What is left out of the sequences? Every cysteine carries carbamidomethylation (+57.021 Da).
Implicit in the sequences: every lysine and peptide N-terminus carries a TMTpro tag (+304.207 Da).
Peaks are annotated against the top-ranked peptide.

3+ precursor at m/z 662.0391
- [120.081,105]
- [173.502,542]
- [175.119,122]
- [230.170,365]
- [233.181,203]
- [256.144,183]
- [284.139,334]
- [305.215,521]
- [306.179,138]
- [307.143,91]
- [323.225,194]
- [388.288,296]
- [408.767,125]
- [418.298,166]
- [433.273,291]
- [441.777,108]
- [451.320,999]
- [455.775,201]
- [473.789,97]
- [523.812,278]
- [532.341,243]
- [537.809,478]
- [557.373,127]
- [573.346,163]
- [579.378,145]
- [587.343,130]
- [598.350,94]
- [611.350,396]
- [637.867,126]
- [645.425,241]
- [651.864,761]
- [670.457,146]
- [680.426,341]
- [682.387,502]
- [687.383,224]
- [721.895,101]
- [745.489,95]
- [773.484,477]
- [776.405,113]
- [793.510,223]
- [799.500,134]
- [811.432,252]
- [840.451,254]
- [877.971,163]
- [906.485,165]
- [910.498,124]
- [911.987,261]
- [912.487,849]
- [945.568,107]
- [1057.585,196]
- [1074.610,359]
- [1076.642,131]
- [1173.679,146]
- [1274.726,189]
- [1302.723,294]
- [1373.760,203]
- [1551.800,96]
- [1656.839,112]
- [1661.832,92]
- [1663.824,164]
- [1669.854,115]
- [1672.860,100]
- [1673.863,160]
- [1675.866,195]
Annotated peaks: 451.320 (y_1 +K), 611.350 (y_2 +C), 306.179 (y_2(2+)), 682.387 (y_3 +A), 811.432 (y_4 +E), 910.498 (y_5 +V), 418.298 (b_1 +L), 408.767 (b_4(2+) +RIE), 945.568 (b_5 +E), 1074.610 (b_6 +E), 537.809 (b_6(2+)), 1173.679 (b_7 +V), 587.343 (b_7(2+)), 1302.723 (b_8 +E), 651.864 (b_8(2+)), 1373.760 (b_9 +A), 687.383 (b_9(2+)), 557.373 (b_2-NH3), 670.457 (b_3-NH3), 799.500 (b_4-NH3), 1057.585 (b_6-NH3), 1274.726 (a_8), 305.215 (whole tag)
First choice: LRIEEEVEACK
ID confidence: confident
Runners-up: none close
PTMs: only the fixed ones; Calculated monoisotopic mass: 1983.0956 Da; Precursor error: -0.1 ppm; Explained intensity: 44%; Backbone bonds with an ion: 8 of 10; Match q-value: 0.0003; Source protein: Microtubule-actin cross-linking factor 1 (Macf1, D3ZHV2); Protein positions: 1016-1026; Species: Rattus norvegicus; Measured neutral mass: 1983.095 Da

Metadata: Material from Rattus norvegicus was analysed. Conditions of this sample: material: whole brain. Protease for the digest: trypsin. Acquired on Orbitrap Fusion with HCD.